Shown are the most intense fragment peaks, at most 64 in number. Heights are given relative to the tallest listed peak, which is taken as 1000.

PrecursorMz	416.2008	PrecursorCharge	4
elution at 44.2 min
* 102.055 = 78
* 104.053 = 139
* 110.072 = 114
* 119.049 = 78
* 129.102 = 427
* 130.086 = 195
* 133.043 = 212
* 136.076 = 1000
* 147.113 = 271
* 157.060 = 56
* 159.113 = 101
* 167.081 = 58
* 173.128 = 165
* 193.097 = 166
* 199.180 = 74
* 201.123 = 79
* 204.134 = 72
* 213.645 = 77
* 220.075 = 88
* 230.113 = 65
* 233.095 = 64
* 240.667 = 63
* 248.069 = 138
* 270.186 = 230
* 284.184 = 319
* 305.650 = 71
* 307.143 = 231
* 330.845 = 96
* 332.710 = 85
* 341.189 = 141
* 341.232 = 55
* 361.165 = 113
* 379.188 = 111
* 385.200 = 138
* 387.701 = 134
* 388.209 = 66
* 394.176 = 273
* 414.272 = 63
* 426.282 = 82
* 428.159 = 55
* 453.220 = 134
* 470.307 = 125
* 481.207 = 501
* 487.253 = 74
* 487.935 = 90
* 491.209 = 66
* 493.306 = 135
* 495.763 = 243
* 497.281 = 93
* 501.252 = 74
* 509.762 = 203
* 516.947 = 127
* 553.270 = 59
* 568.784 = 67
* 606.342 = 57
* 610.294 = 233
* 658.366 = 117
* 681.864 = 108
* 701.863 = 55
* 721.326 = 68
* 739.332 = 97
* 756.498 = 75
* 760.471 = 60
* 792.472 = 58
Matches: {"C[+57.0215]SIKERMLYSSC[+57.0215]K": "99%"}
Modified residues: carbamidomethylation on C1 and carbamidomethylation on C12 | Molecular formula: C68H116N20O22S3 | Theoretical neutral mass: 1660.7735 Da | Intensity explained: 48% | Bond coverage: 9 of 12 | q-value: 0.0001 | Protein match: Twinfilin-2 (TWF2, Q6IBS0) | Protein positions: 264-276
Peak annotations: 136.08 (immonium Y), 481.21 (y4), 129.10 (y1-H2O), 394.18 (y3), 147.11 (y1), 307.14 (y2), 133.04 (a1), 509.76 (b8 2+), 130.09 (y1-NH3), 173.13 (SI-CO internal), 104.05 (immonium M), 248.07 (b2), 387.70 (b6 2+), 453.22 (b7 2+), 220.08 (a2), 201.12 (SI internal), 102.06 (immonium E), 501.25 (y12 3+)
Another precursor seems to contribute: LLRSPPQMEGPDHGK, charge 4, m/z 416.22; its peaks: 204.13 (y2), 470.31 (b4), 553.27 (y5), 610.29 (y6), 739.33 (y7), 792.47 (b7)

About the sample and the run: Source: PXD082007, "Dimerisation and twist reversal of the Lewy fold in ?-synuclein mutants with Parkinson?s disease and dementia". Sample from Homo sapiens. The sample: material: brain; extract: sarkosyl-insoluble fraction; method: label-free LC-MS/MS, Q Exactive Plus. The sample was digested using trypsin. The fragments were produced by HCD.